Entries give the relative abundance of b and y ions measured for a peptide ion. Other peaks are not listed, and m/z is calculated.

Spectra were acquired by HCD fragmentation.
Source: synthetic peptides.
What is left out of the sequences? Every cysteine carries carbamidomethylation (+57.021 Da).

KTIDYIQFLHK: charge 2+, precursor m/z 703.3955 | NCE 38
pico 147.113 intens. 378 "y1"
pico 230.150 intens. 111 "b2"
pico 284.172 intens. 999 "y2"
pico 343.234 intens. 67 "b3"
pico 397.256 intens. 266 "y3"
pico 458.261 intens. 67 "b4"
pico 505.271 intens. 89 "b8++"
pico 544.324 intens. 222 "y4"
pico 621.324 intens. 111 "b5"
pico 672.383 intens. 133 "y5"
pico 734.408 intens. 89 "b6"
pico 785.467 intens. 111 "y6"
pico 948.530 intens. 222 "y7"
pico 1063.557 intens. 222 "y8"
pico 1176.641 intens. 111 "y9"
pico 1277.689 intens. 89 "y10"

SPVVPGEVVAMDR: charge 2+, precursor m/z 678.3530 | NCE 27
pico 175.119 intens. 20 "y1"
pico 185.092 intens. 40 "b2"
pico 284.160 intens. 450 "b3"
pico 383.229 intens. 260 "b4"
pico 487.242 intens. 120 "y9++"
pico 492.223 intens. 10 "y4"
pico 536.776 intens. 50 "y10++"
pico 591.292 intens. 10 "y5"
pico 634.837 intens. 10 "y12++"
pico 690.360 intens. 20 "y6"
pico 876.424 intens. 30 "y8"
pico 973.477 intens. 999 "y9"
pico 1072.546 intens. 70 "y10"
pico 1171.614 intens. 30 "y11"

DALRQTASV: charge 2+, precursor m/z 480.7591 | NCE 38
pico 118.086 intens. 609 "y1"
pico 187.071 intens. 170 "b2"
pico 205.118 intens. 999 "y2"
pico 292.661 intens. 20 "b5++"
pico 300.155 intens. 50 "b3"
pico 343.185 intens. 20 "b6++"
pico 456.257 intens. 230 "b4"
pico 584.315 intens. 120 "b5"
pico 661.363 intens. 70 "y6"
pico 685.363 intens. 270 "b6"
pico 756.400 intens. 200 "b7"
pico 774.447 intens. 70 "y7"
pico 843.432 intens. 80 "b8"

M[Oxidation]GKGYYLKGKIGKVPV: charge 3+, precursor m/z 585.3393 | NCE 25
pico 118.086 intens. 20 "y1"
pico 205.064 intens. 10 "b2"
pico 215.139 intens. 999 "y2"
pico 314.207 intens. 60 "y3"
pico 333.159 intens. 20 "b3"
pico 399.266 intens. 60 "y8++"
pico 463.313 intens. 30 "y9++"
pico 499.324 intens. 30 "y5"
pico 553.244 intens. 10 "b5"
pico 571.805 intens. 70 "b10++"
pico 612.408 intens. 40 "y6"
pico 628.347 intens. 40 "b11++"
pico 656.858 intens. 20 "b12++"
pico 711.429 intens. 50 "y13++"
pico 716.307 intens. 30 "b6"
pico 720.905 intens. 100 "b13++"
pico 740.503 intens. 10 "y7"
pico 770.439 intens. 639 "b14++"
pico 797.524 intens. 50 "y8"
pico 829.391 intens. 70 "b7"
pico 925.619 intens. 10 "y9"
pico 957.486 intens. 30 "b8"

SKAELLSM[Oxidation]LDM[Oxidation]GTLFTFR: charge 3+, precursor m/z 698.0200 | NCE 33
pico 175.119 intens. 190 "y1"
pico 216.134 intens. 390 "b2"
pico 285.655 intens. 10 "y4++"
pico 287.171 intens. 110 "b3"
pico 321.695 intens. 10 "b6++"
pico 322.187 intens. 200 "y2"
pico 342.197 intens. 30 "y5++"
pico 365.211 intens. 20 "b7++"
pico 416.214 intens. 190 "b4"
pico 423.235 intens. 490 "y3"
pico 438.728 intens. 30 "b8++"
pico 494.750 intens. 30 "y8++"
pico 529.298 intens. 310 "b5"
pico 552.784 intens. 40 "b10++"
pico 570.303 intens. 999 "y4"
pico 608.805 intens. 30 "y10++"
pico 626.302 intens. 20 "b11++"
pico 642.382 intens. 410 "b6"
pico 682.323 intens. 40 "y11++"
pico 683.388 intens. 789 "y5"
pico 725.839 intens. 30 "y12++"
pico 729.414 intens. 130 "b7"
pico 784.435 intens. 290 "y6"
pico 835.412 intens. 10 "b15++"
pico 841.457 intens. 969 "y7"
pico 876.450 intens. 200 "b8"
pico 988.492 intens. 260 "y8"
pico 1103.519 intens. 240 "y9"
pico 1104.561 intens. 250 "b10"
pico 1216.603 intens. 110 "y10"
pico 1450.671 intens. 20 "y12"

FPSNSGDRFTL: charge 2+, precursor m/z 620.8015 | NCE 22
pico 132.102 intens. 40 "y1"
pico 233.150 intens. 70 "y2"
pico 245.128 intens. 120 "b2"
pico 332.160 intens. 50 "b3"
pico 431.196 intens. 20 "b8++"
pico 446.203 intens. 50 "b4"
pico 498.741 intens. 80 "y9++"
pico 504.730 intens. 50 "b9++"
pico 533.235 intens. 60 "b5"
pico 536.319 intens. 50 "y4"
pico 547.267 intens. 999 "y10++"
pico 555.254 intens. 360 "b10++"
pico 651.346 intens. 20 "y5"
pico 705.284 intens. 30 "b7"
pico 708.367 intens. 90 "y6"
pico 795.400 intens. 110 "y7"
pico 861.385 intens. 40 "b8"
pico 909.442 intens. 100 "y8"
pico 996.474 intens. 440 "y9"
pico 1008.453 intens. 40 "b9"
pico 1093.527 intens. 60 "y10"
pico 1109.501 intens. 30 "b10"

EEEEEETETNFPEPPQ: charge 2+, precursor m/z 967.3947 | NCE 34
pico 147.076 intens. 90 "y1"
pico 244.129 intens. 509 "y2"
pico 259.092 intens. 130 "b2"
pico 341.182 intens. 999 "y3"
pico 388.135 intens. 80 "b3"
pico 470.225 intens. 10 "y4"
pico 517.178 intens. 40 "b4"
pico 567.277 intens. 50 "y5"
pico 646.220 intens. 30 "b5"
pico 714.346 intens. 20 "y6"
pico 775.263 intens. 20 "b6"
pico 876.310 intens. 20 "b7"
pico 1367.512 intens. 20 "b11"

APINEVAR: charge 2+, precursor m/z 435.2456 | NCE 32
pico 169.097 intens. 220 "b2"
pico 175.119 intens. 60 "y1"
pico 246.156 intens. 30 "y2"
pico 345.224 intens. 100 "y3"
pico 399.727 intens. 350 "y7++"
pico 474.267 intens. 150 "y4"
pico 588.310 intens. 999 "y5"
pico 701.394 intens. 679 "y6"
pico 798.447 intens. 110 "y7"

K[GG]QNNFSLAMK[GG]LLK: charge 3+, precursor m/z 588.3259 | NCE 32
pico 147.113 intens. 250 "y1"
pico 260.197 intens. 140 "y2"
pico 300.148 intens. 70 "b4++"
pico 371.204 intens. 90 "b2"
pico 373.281 intens. 180 "y3"
pico 373.683 intens. 50 "b5++"
pico 373.733 intens. 50 "y5++"
pico 409.252 intens. 90 "y6++"
pico 417.199 intens. 110 "b6++"
pico 465.794 intens. 40 "y7++"
pico 473.741 intens. 20 "b7++"
pico 485.247 intens. 90 "b3"
pico 509.259 intens. 20 "b8++"
pico 599.290 intens. 539 "b4"
pico 615.419 intens. 380 "y4"
pico 695.848 intens. 10 "b10++"
pico 746.358 intens. 110 "b5"
pico 746.459 intens. 609 "y5"
pico 752.390 intens. 20 "b11++"
pico 760.916 intens. 10 "y12++"
pico 817.496 intens. 999 "y6"
pico 833.390 intens. 360 "b6"
pico 930.581 intens. 410 "y7"
pico 946.474 intens. 100 "b7"
pico 1017.612 intens. 310 "y8"
pico 1148.552 intens. 40 "b9"
pico 1164.681 intens. 20 "y9"

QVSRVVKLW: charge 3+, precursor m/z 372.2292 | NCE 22
pico 205.097 intens. 320 "y1"
pico 228.134 intens. 20 "b2"
pico 318.181 intens. 150 "y2"
pico 400.761 intens. 240 "y6++"
pico 444.277 intens. 999 "y7++"
pico 446.276 intens. 330 "y3"
pico 455.795 intens. 240 "b8++"
pico 493.811 intens. 240 "y8++"
pico 545.345 intens. 220 "y4"
pico 644.413 intens. 40 "y5"
pico 669.404 intens. 20 "b6"

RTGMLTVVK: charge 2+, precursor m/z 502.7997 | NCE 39
pico 147.113 intens. 670 "y1"
pico 246.181 intens. 342 "y2"
pico 280.155 intens. 13 "b5++"
pico 315.178 intens. 39 "b3"
pico 330.679 intens. 131 "b6++"
pico 345.250 intens. 26 "y3"
pico 446.218 intens. 276 "b4"
pico 446.297 intens. 13 "y4"
pico 559.302 intens. 368 "b5"
pico 660.350 intens. 999 "b6"
pico 759.418 intens. 749 "b7"
pico 858.487 intens. 131 "b8"